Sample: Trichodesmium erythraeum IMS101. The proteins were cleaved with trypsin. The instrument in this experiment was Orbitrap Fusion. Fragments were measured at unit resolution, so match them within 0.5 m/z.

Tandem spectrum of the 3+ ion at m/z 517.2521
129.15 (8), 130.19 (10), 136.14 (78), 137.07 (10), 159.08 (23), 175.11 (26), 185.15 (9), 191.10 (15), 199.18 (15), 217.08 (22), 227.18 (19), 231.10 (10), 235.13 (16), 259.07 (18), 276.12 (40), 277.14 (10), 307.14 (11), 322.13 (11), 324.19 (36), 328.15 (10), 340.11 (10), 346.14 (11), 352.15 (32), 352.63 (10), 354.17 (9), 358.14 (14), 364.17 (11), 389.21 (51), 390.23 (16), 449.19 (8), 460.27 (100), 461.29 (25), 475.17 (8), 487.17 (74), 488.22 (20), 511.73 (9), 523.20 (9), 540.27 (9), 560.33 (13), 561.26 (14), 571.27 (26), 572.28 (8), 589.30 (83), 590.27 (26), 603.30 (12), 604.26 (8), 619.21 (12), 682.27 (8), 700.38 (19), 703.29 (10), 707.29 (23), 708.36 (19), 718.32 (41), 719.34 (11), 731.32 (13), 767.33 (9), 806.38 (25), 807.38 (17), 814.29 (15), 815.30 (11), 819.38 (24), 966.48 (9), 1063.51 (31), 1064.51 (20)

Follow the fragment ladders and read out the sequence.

The precursor ion (m/z 517.2521, charge 3+) has a neutral mass of 1548.734 Da.

The y-ion series, read from the C-terminus, with a start of 19.018 (water plus a proton):
y1 175.11: +156.09 = R
y2 276.12: +101.01 = T
y3 389.21: +113.09 = L/I
y4 460.27: +71.06 = A
y5 589.30: +129.03 = E
y6 718.32: +129.02 = E
y7 819.38: +101.06 = T
y8 966.48: +147.10 = F
y9 1063.51: +97.03 = P
From the final y ion to the full peptide (MH+): 486.23 = unidentified residues

b ladder as read from the N-terminus, with a proton (1.007) as the base:
b ion 487.17: +486.16 = unidentified residues
b ion 731.32: +244.15 = a gap that could be D + E, or F + P, or L/I + M, or M(+15.99) + P

From these steps alone: (486.16 Da)PFTEEALTR. L stands for leucine or isoleucine, which have the same mass.

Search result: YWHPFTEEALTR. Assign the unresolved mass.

Gap 486.16 -> YWH (486.202)
Whole peptide: calculated 1548.736 Da, measured 1548.734.

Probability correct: 0.99
Assigned peaks: 175.11 (y1), 276.12 (y2), 389.21 (y3), 460.27 (y4), 589.30 (y5), 718.32 (y6), 819.38 (y7), 966.48 (y8), 1063.51 (y9), 487.17 (b3), 731.32 (b5), 259.07 (y2-NH3), 571.27 (y5-H2O), 700.38 (y6-H2O), 814.29 (b6-H2O), 322.13 (a2), 703.29 (a5), 136.14 (immonium Y), 159.08 (immonium W), 390.23 (y3 M+1), 461.29 (y4 M+1), 488.22 (b3 M+1), 590.27 (y5 M+1), 719.34 (y6 M+1), 1064.51 (y9 M+1)